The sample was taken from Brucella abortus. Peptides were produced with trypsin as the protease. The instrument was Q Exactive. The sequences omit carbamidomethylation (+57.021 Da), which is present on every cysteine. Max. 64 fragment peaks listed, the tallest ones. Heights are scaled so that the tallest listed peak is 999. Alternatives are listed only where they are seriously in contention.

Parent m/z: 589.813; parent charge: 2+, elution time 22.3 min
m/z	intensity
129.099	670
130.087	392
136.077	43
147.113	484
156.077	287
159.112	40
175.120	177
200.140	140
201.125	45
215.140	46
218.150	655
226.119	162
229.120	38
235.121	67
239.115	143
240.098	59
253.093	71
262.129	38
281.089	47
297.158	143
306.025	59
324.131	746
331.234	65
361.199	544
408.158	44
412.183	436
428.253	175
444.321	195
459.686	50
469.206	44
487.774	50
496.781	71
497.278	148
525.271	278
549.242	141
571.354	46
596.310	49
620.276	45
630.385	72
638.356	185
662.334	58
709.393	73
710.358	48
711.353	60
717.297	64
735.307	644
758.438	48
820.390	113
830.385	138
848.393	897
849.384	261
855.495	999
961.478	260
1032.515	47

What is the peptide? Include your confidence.
ADHPQADIIAK (very strong)

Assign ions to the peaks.
130.09 y1-NH3, 147.11 y1, 200.14 y2-H2O, 201.13 y2-NH3, 218.15 y2, 226.12 PQ internal, 229.12 DI internal, 235.12 HP internal, 253.09 DH internal, 297.16 PQA internal, 324.13 b3, 331.23 y3, 412.18 PQAD internal, 428.25 y8^2+, 444.32 y4, 487.77 y9-H2O^2+, 496.78 y9^2+, 525.27 PQADI internal, 549.24 b5, 620.28 b6, 630.39 y6, 638.36 PQADII internal, 717.30 b7-H2O, 735.31 b7, 758.44 y7, 830.39 b8-H2O, 848.39 b8, 855.50 y8, 961.48 b9, 1032.52 b10